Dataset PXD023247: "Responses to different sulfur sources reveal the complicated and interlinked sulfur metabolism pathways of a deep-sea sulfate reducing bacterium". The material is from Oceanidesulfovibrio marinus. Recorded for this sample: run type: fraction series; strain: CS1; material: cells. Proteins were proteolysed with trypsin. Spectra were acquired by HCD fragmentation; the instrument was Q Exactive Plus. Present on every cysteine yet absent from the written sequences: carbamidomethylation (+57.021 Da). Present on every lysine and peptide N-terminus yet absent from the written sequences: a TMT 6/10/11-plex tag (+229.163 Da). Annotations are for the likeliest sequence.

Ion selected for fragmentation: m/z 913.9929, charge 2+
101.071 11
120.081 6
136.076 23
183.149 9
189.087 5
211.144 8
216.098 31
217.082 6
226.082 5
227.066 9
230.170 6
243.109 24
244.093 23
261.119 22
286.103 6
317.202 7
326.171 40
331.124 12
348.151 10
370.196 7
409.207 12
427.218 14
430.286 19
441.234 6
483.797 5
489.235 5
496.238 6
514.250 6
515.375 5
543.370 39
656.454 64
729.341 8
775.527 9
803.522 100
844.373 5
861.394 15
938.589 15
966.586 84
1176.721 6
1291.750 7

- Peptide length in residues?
  Residue count: 14.

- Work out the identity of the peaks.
  y2 261.119
y3 348.151
y8 861.394
b1 317.202
b2 430.286
b3 543.370
b4 656.454
b5 803.522
b6 966.586
b8 1176.721
b9 1291.750
y2-H2O 243.109
y2-NH3 244.093
y3-NH3 331.124
y8-NH3 844.373
a3 515.375
a5 775.527
a6 938.589
internal PL-CO 183.149
internal TS 189.087
internal PL 211.144
internal SQ 216.098
internal DT 217.082
internal PLD 326.171
internal PLDT 427.218
internal YPLD 489.235
internal PLDTS 514.250
immonium Q 101.071
immonium F 120.081
immonium Y 136.076
whole tag 230.170

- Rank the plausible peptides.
  SLLLFYPLDTSSQN
Estimated probability: 99%

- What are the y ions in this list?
  y2, y3 and y8.